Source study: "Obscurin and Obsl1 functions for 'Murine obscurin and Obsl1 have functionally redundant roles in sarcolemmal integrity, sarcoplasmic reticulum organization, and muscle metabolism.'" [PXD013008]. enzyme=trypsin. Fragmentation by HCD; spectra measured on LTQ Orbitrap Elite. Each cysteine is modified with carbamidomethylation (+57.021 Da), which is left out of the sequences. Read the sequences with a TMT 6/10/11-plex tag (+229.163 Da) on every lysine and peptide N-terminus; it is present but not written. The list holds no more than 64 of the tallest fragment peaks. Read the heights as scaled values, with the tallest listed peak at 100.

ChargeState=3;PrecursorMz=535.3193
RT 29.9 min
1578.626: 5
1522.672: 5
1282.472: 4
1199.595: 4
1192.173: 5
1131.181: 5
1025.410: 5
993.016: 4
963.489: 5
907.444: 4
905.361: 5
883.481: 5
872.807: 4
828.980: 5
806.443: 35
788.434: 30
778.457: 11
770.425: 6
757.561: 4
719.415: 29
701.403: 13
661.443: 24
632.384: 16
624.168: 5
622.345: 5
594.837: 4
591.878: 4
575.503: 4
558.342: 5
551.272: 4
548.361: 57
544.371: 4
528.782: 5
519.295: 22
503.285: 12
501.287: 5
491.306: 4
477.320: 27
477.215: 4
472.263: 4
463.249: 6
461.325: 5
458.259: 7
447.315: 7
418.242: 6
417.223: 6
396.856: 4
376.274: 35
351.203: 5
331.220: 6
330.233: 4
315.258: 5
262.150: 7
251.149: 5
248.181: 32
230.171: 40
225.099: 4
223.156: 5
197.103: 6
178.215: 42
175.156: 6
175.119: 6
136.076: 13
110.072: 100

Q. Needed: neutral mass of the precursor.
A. Computed: 1602.936 Da. Method: (m/z − 1.00728) × 3.

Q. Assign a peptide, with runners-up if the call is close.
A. TSTISSHLATK [99%]

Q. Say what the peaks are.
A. {"y1": 376.274, "y2": 477.320, "y3": 548.361, "y4": 661.443, "b1": 331.220, "b2": 418.242, "b3": 519.295, "b4": 632.384, "b5": 719.415, "b6": 806.443, "b7++": 472.263, "b3-H2O": 501.287, "b5-H2O": 701.403, "b6-H2O": 788.434, "b7-H2O++": 463.249, "a3": 491.306, "internal SH-CO": 197.103, "internal HL-CO": 223.156, "internal SH": 225.099, "internal HL": 251.149, "imm H": 110.072, "intact tag": 230.171}

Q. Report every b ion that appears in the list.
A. b1, b2, b3, b4, b5, b6 and b7.

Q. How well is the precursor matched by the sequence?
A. The mass error is +0.9 ppm, as the calculated m/z is 535.3188.